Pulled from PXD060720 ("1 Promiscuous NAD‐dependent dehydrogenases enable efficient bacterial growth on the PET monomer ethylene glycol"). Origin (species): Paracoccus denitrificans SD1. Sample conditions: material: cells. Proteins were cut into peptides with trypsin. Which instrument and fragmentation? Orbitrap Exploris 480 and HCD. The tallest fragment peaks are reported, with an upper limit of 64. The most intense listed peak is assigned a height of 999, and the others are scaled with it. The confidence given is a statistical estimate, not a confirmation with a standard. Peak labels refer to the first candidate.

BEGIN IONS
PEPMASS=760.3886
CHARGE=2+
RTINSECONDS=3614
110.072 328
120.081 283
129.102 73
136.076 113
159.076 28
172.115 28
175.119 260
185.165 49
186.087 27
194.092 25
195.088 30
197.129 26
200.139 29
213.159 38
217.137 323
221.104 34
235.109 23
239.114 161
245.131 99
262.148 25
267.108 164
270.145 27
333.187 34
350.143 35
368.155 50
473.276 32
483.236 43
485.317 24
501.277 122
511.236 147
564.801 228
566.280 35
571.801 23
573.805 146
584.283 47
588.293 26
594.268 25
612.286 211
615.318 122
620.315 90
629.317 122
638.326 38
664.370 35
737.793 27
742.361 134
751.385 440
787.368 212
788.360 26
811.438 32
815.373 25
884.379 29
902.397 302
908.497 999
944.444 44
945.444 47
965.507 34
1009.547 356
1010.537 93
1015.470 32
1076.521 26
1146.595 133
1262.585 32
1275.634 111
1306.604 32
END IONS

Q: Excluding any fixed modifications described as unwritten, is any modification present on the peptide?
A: No reportable modification.

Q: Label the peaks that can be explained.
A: y1 +R at 175.12, y5 at 664.37, y6 +F at 811.44, y7 +P at 908.50, y8 +T at 1009.55, y9 +H at 1146.60, y9^2+ at 573.81, y10 +E at 1275.63, y10^2+ at 638.33, b2 +MI at 245.13, b4 +EH at 511.24, b5 +T at 612.29, y9-H2O^2+ at 564.80, y10-H2O^2+ at 629.32, b5-H2O at 594.27, a2 at 217.14, a4 at 483.24, a5 at 584.28, prec-H2O^2+ at 751.39, internal-HT-H2O at 221.10, internal-HT at 239.11, internal-EH at 267.11, internal-EHT-H2O at 350.14, internal-EHT at 368.16, immonium H at 110.07, immonium F at 120.08

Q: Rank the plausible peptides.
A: MIEHTPFFQTIR
Confidence in the match: 0.99
Probably co-isolated: YPLVDGQGNFGNIDGDNPAASR (3+), giving y2 at 262.15, y3 at 333.19, b4 at 473.28, y5 at 501.28, y6 at 615.32, y8 at 787.37, y9 at 902.40, b9 at 944.44, b12 at 1262.59